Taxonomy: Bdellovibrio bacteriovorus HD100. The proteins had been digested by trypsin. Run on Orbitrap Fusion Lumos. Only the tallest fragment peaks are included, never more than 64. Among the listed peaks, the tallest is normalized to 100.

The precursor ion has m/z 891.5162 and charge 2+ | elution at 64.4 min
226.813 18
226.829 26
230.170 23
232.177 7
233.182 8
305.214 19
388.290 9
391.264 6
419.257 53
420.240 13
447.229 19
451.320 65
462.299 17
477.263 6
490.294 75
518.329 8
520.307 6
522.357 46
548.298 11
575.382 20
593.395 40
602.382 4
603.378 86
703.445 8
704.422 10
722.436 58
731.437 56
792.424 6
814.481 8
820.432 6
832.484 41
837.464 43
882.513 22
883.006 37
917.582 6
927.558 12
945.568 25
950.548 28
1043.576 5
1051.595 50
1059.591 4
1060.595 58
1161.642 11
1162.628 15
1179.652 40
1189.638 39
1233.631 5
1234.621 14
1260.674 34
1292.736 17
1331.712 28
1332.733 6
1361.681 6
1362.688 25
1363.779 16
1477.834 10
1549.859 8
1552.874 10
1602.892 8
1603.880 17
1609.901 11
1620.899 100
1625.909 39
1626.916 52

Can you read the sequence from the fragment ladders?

The precursor m/z of 891.5162 at charge 2+ translates to a neutral mass of 1781.018 Da.

y ladder as read from the C-terminus, with water plus a proton (19.018) as the base:
y1 451.320: +432.302 = K(+304.21)
y2 522.357: +71.037 = A
y3 593.395: +71.038 = A
y4 722.436: +129.041 = E
y5 837.464: +115.028 = D
y6 950.548: +113.084 = L/I
y7 1051.595: +101.047 = T
y8 1179.652: +128.057 = Q
y9 1292.736: +113.084 = L/I
y10 1363.779: +71.043 = A
Last y -> MH+ (whole peptide): 418.25 = N with the terminal +304.21

b ladder, read from the N-terminal end, beginning with a proton (1.007):
b1 419.257: +418.250 = N with the terminal +304.21
b2 490.294: +71.037 = A
b3 603.378: +113.084 = L/I
b4 731.437: +128.059 = Q
b5 832.484: +101.047 = T
b6 945.568: +113.084 = L/I
b7 1060.595: +115.027 = D
b8 1189.638: +129.043 = E
b9 1260.674: +71.036 = A
b10 1331.712: +71.038 = A
From the last b ion to the whole peptide (MH+ - H2O): 432.30 = K(+304.21)

(+304.21)-NAIQTLDEAAK(+304.21) is the matched peptide, and its calculated mass is 1781.018 Da. Telling L from I takes more than these masses.

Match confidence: 0.99
Assigned peaks:
- 305.21: cleaved tag
- 391.26: a1+
- 419.26: b1+
- 451.32: y1+
- 462.30: a2+
- 490.29: b2+
- 522.36: y2+
- 575.38: a3+
- 593.40: y3+
- 603.38: b3+
- 703.45: a4+
- 704.42: y4-H2O+
- 722.44: y4+
- 731.44: b4+
- 814.48: b5-H2O+
- 820.43: y5-NH3+
- 832.48: b5+
- 837.46: y5+
- 882.51: p-H2O++
- 883.01: p-NH3++
- 927.56: b6-H2O+
- 945.57: b6+
- 950.55: y6+
- 1043.58: b7-NH3+
- 1051.60: y7+
- 1060.60: b7+
- 1161.64: y8-H2O+
- 1162.63: y8-NH3+
- 1179.65: y8+
- 1189.64: b8+
- 1260.67: b9+
- 1292.74: y9+
- 1331.71: b10+
- 1363.78: y10+